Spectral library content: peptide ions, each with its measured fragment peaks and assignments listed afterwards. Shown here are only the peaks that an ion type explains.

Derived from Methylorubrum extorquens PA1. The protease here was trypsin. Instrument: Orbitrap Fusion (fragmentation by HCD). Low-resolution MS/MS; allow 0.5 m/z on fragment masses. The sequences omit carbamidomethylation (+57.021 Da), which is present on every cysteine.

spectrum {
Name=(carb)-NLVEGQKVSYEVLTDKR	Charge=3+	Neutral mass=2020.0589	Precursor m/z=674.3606
Peak m/z | I(rel) | Ion
:-: | :-: | :-:
158.02 | 46 | b1
243.06 | 23 | a2
271.10 | 59 | b2
303.18 | 71 | y2
366.29 | 19 | y6^2+
370.12 | 19 | b3
519.41 | 32 | y4
632.32 | 29 | y5
762.38 | 67 | y13^2+
826.89 | 55 | y14^2+
867.05 | 16 | y15-H2O^2+
876.28 | 100 | y15^2+
932.81 | 25 | y16^2+
}
Conf.: highly likely